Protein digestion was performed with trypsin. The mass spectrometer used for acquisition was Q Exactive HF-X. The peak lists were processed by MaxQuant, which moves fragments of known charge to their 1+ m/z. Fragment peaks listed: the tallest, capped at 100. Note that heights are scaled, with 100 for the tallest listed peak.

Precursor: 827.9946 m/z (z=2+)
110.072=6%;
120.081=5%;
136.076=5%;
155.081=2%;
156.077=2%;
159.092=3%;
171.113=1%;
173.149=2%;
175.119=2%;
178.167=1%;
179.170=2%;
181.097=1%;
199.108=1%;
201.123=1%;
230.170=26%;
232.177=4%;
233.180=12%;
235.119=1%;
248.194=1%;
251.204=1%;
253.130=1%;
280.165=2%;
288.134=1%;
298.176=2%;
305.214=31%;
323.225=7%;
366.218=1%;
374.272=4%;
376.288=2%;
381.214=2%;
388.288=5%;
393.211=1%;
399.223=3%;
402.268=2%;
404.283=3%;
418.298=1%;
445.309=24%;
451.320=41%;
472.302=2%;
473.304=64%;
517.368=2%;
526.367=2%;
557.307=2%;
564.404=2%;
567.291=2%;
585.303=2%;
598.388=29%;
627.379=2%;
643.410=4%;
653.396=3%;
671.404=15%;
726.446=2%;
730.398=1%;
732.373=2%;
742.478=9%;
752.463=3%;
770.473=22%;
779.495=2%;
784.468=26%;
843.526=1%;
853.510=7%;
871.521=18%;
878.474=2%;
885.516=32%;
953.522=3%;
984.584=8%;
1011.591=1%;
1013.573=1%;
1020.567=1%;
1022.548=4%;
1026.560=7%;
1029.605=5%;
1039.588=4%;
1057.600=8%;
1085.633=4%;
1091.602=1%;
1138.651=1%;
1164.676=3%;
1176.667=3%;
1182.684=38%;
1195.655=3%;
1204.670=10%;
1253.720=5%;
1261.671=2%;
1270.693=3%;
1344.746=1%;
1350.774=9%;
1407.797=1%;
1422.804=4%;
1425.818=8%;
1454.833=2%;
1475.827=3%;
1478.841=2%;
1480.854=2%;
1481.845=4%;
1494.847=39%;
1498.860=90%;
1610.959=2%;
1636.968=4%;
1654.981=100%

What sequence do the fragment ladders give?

The neutral mass calculated from the precursor m/z 827.9946 and charge 2+ is 1653.975 Da.

y ladder (C-terminus first), start = water + proton (19.018):
y1 451.320: +432.302 = K(+304.21)
y2 598.388: +147.068 = F
y3 784.468: +186.080 = W
y4 885.516: +101.048 = T
y5 984.584: +99.068 = V
y6 1085.633: +101.049 = T
y7 1182.684: +97.051 = P
y8 1253.720: +71.036 = A
From: last y ion; to: whole peptide (MH+); difference: 401.26 = P with the terminal +304.21

b ladder (N-terminus first), start = proton (1.007):
b1 402.268: +401.261 = P with the terminal +304.21
b2 473.304: +71.036 = A
b4 671.404: +198.100 = a gap that may be P + T (this step gives no order)
b5 770.473: +99.069 = V
b6 871.521: +101.048 = T
b7 1057.600: +186.079 = W
b8 1204.670: +147.070 = F
The gap from the last b ion to the whole peptide (MH+, less water) is 432.30, which corresponds to K(+304.21)

Sequence matched: (tmtpro)-PAPTVTWFK(tmtpro) (theoretical mass 1653.974 Da).

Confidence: very high, 99%
Fragment assignments:
ion	m/z
F immonium	120.08
W immonium	159.09
int. PT-CO	171.11
int. PT-H2O	181.10
int. PT	199.11
int. TV	201.12
int. PTV-H2O	280.17
int. TW	288.13
int. PTV	298.18
cleaved tag	305.21
a1	374.27
int. PTVT	399.22
b1	402.27
a2	445.31
y1	451.32
b2	473.30
int. PTVTW	585.30
y2	598.39
a4	643.41
b4-H2O	653.40
b4	671.40
int. PTVTWF	732.37
a5	742.48
b5-H2O	752.46
b5	770.47
y3	784.47
a6	843.53
b6-H2O	853.51
b6	871.52
y4	885.52
y5	984.58
a7	1029.61
b7-H2O	1039.59
b7	1057.60
y6	1085.63
y7-H2O	1164.68
a8	1176.67
y7	1182.68
b8	1204.67
y8	1253.72
parent	1654.98